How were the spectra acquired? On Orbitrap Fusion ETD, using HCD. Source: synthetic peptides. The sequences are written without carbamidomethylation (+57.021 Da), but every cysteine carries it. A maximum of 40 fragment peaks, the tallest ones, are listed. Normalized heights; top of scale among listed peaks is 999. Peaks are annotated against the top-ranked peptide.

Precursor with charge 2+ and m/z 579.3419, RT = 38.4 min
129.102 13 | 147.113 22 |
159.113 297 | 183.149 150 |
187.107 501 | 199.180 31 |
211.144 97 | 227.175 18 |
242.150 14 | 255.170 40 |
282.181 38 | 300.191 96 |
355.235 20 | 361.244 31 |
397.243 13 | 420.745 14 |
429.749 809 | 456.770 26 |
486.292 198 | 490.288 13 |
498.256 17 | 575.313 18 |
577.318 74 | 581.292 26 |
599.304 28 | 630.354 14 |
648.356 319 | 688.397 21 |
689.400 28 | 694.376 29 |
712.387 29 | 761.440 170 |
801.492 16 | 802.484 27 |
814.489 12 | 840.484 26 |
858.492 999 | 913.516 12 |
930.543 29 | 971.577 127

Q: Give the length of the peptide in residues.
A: Number of residues: 11.

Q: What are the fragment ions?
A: 147.113 [y1 +K]; 361.244 [y3 +TL]; 490.288 [y4 +E]; 577.318 [y5 +S]; 648.356 [y6 +A]; 761.440 [y7 +I]; 858.492 [y8 +P]; 429.749 [y8^2]; 971.577 [y9 +L]; 486.292 [y9^2]; 187.107 [b2 +SV]; 300.191 [b3 +L]; 397.243 [b4 +P]; 129.102 [y1-18]; 840.484 [y8-18]; 420.745 [y8-18^2]; 282.181 [b3-18]; 159.113 [a2]; 183.149 [internal-LP-28]; 211.144 [internal-LP]; 498.256 [internal-PIASE]; 599.304 [internal-PIASET]

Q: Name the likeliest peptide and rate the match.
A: {"SVLPIASETLK": 0.99}
Probable co-eluting peptide: ILQILVNSGAK (2+), giving 227.175 [b2]; 355.235 [b3]; 575.313 [y6]; 688.397 [y7]; 801.492 [y8]